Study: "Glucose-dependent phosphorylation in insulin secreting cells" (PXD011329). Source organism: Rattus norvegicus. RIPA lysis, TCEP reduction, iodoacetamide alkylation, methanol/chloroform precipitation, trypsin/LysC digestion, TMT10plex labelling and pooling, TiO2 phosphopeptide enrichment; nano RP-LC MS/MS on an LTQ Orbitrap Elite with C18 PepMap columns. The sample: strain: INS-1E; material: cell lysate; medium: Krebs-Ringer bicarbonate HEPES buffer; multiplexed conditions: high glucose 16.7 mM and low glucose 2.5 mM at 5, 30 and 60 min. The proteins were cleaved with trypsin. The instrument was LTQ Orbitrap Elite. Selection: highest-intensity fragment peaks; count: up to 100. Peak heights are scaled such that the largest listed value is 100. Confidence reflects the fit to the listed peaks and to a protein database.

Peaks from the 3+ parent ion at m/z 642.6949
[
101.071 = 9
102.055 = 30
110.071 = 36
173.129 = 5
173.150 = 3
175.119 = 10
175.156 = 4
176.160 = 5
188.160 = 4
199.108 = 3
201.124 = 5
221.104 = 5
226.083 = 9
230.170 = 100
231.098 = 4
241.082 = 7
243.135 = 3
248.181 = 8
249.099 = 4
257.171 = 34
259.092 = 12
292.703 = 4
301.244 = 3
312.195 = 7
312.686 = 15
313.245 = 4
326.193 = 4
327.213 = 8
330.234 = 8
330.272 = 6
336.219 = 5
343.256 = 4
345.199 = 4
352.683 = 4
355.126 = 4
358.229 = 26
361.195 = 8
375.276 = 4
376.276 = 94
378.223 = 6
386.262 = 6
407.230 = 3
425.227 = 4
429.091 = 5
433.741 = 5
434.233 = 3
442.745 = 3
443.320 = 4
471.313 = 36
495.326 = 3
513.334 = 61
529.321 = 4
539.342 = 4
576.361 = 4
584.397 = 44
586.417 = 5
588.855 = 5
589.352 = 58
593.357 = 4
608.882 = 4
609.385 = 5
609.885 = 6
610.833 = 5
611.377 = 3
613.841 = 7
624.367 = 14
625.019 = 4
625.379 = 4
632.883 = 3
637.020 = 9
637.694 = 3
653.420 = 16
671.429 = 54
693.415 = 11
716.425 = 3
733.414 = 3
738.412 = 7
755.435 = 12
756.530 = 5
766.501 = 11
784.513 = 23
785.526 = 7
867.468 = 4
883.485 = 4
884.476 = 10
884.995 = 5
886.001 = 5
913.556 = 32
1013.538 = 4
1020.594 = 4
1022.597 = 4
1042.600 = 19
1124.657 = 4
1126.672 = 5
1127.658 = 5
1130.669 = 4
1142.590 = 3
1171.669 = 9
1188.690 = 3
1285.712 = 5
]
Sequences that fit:
1. (tmt)-QLISLEEENQHK(tmt) 99%
Monoisotopic mass: 1925.0624 Da | Mass error: +0.3 ppm | Backbone bonds with an ion: 10 of 11 | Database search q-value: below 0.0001 | Organism: Rattus norvegicus | Precursor neutral mass: 1925.063 Da
Peak labels:
| m/z | ion |
|---|---|
| 230.170 | cleaved tag |
| 376.276 | y1 |
| 513.334 | y2 |
| 671.429 | b4 |
| 584.397 | b3 |
| 110.071 | Imm-H |
| 471.313 | b2 |
| 257.171 | y2 2+ |
| 913.556 | b6 |
| 102.055 | Imm-E |
| 358.229 | b1 |
| 784.513 | b5 |
| 1042.600 | b7 |
| 653.420 | b4-H2O |
| 312.686 | y3-NH3 2+ |
| 624.367 | y3-NH3 |
| 259.092 | int. EE |
| 755.435 | y4 |
| 766.501 | b5-H2O |
| 884.476 | y5 |
| 101.071 | Imm-Q |
| 637.020 | prec-NH3 3+ |
| 330.234 | a1 |
| 738.412 | y4-NH3 |
| 241.082 | int. EE-H2O |
| 378.223 | y4 2+ |
| 433.741 | y5-H2O 2+ |
| 201.124 | int. IS |
| 173.129 | int. IS-CO |
| 443.320 | a2 |
| 231.098 | int. EE-CO |
| 442.745 | y5 2+ |
| 434.233 | y5-NH3 2+ |
| 495.326 | y2-H2O |
| 243.135 | int. LE |